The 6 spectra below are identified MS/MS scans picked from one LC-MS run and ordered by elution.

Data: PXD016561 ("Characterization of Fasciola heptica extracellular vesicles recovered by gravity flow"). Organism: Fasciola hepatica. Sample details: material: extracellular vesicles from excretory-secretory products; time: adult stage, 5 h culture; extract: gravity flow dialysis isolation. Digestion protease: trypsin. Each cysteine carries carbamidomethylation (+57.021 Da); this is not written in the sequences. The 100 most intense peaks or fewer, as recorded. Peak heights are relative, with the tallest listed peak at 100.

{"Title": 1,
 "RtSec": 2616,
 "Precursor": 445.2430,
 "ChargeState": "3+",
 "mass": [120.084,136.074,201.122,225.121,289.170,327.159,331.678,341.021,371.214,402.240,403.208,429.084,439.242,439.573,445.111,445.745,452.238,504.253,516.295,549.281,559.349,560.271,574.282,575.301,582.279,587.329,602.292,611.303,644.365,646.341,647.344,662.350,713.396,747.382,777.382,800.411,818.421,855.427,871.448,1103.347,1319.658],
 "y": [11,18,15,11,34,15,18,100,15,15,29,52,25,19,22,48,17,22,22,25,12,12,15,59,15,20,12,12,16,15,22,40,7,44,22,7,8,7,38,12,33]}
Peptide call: M[Oxidation]RVLATAADLEK - good
Mass error: +0.0 ppm | Bond coverage: 5 of 11 | Residues whose order the peaks leave open: M1-V3, A8-K12
Fragment annotation: [(371.214, "b7-H2O 2+"), (403.208, "b3"), (439.242, "p-H2O 3+"), (439.573, "p-H2O 3+ 13C"), (516.295, "b4"), (575.301, "y5"), (587.329, "b5"), (646.341, "y6"), (747.382, "y7"), (800.411, "y8-H2O"), (818.421, "y8")]

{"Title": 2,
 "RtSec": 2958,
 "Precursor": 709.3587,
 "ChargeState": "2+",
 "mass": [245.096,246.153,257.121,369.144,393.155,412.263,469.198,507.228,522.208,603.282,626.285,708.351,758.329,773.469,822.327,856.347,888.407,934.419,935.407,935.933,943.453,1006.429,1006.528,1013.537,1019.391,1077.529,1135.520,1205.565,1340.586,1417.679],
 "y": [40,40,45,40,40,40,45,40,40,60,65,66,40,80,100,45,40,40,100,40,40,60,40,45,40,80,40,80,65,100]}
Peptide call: LVQAALDEAM[Oxidation]GQR - good
Mass error: -0.2 ppm | Bond coverage: 5 of 12 | Residues whose order the peaks leave open: L1-V2, Q3-A4, D7-A9, M10-R13
Fragment annotation: [(412.263, "b4"), (507.228, "y4"), (603.282, "y11 2+"), (822.327, "y7"), (935.407, "y8"), (1205.565, "y11")]

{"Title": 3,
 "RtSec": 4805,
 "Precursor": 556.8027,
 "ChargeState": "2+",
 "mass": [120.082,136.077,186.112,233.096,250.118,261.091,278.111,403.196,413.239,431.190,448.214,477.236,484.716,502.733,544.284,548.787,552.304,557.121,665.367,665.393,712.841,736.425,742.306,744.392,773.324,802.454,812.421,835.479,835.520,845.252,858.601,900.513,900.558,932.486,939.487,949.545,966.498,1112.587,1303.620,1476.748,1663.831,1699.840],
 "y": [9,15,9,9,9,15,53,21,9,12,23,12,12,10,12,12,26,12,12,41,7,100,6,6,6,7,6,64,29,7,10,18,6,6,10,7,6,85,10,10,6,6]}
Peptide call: YNVAIELYK - firm
Mass error: -0.5 ppm | Bond coverage: 6 of 8 | Residues whose order the peaks leave open: E6-Y8
Fragment annotation: [(136.077, "Imm-Y"), (250.118, "a2"), (261.091, "b2-NH3"), (278.111, "b2"), (413.239, "internal VAIE"), (431.190, "b4-NH3"), (448.214, "b4"), (544.284, "b5-NH3"), (552.304, "y4"), (665.393, "y5"), (736.425, "y6"), (835.479, "y7"), (949.545, "y8"), (966.498, "b8")]

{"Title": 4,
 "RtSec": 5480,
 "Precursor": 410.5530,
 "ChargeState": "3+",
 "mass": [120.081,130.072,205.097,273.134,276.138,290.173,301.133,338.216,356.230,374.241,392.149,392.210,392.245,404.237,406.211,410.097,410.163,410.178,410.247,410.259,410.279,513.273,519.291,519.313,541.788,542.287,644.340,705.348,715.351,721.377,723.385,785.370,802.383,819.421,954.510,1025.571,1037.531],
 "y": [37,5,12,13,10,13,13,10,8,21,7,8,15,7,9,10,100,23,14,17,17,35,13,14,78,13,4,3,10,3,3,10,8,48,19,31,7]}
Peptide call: FGAFLDTFRR - good
Mass error: +1.5 ppm | Bond coverage: 4 of 9 | Residues whose order the peaks leave open: F4-D6, T7-R10
Fragment annotation: [(120.081, "Imm-F"), (205.097, "b2"), (276.138, "b3"), (290.173, "y4 2+"), (513.273, "y8 2+"), (541.788, "y9 2+"), (542.287, "y9 2+ 13C"), (954.510, "y7"), (1025.571, "y8"), (1037.531, "b9-H2O")]

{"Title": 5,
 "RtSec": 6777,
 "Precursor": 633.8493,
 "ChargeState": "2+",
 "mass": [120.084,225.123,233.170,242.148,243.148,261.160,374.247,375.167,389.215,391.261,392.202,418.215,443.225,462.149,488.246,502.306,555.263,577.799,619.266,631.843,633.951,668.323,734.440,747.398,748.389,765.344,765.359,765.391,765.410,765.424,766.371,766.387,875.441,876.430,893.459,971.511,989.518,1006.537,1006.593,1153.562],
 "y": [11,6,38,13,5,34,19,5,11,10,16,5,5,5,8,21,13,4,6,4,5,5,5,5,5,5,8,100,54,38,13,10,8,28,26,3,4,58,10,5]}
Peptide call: LFLQPLYNMK - firm
Mass error: -0.1 ppm | Bond coverage: 5 of 9 | Residues whose order the peaks leave open: L1-F2, P5-L6, N8-K10
Fragment annotation: [(120.084, "Imm-F"), (233.170, "a2"), (243.148, "b2-H2O"), (261.160, "b2"), (374.247, "b3"), (375.167, "y3-NH3"), (392.202, "y3"), (502.306, "b4"), (555.263, "y4"), (765.391, "y6"), (876.430, "y7-NH3"), (893.459, "y7"), (989.518, "y8-NH3"), (1006.537, "y8")]

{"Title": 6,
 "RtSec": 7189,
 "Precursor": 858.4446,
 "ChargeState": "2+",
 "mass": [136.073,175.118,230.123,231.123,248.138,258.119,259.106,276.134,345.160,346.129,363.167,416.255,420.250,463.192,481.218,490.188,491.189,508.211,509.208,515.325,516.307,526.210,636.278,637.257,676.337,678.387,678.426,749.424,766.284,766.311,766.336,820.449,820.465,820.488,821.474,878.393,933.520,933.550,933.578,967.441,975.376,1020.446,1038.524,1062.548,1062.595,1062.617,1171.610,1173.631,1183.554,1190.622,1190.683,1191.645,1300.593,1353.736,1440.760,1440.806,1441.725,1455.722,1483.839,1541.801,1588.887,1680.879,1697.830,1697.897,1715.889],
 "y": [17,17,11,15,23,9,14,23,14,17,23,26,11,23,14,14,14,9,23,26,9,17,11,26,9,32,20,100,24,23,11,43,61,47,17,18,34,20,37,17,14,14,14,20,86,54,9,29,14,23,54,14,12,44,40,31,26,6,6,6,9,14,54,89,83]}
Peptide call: QFSYQELAAYVLQR - firm
Mass error: +3.9 ppm | Bond coverage: 10 of 13 | Residues whose order the peaks leave open: Q1-F2, Y4-Q5, L12-Q13
Fragment annotation: [(136.073, "Imm-Y"), (175.118, "y1"), (248.138, "a2"), (258.119, "b2-H2O"), (259.106, "b2-NH3"), (276.134, "b2"), (345.160, "b3-H2O"), (363.167, "b3"), (416.255, "y3"), (508.211, "b4-H2O"), (509.208, "b4-NH3"), (515.325, "y4"), (636.278, "b5-H2O"), (637.257, "b5-NH3"), (678.387, "y5"), (749.424, "y6"), (766.311, "b6-NH3"), (820.465, "y7"), (821.474, "y7 13C"), (878.393, "b7-H2O"), (933.550, "y8"), (967.441, "b8"), (1062.595, "y9"), (1173.631, "y10-NH3"), (1183.554, "b10-H2O"), (1300.593, "b11"), (1353.736, "y11"), (1440.760, "y12")]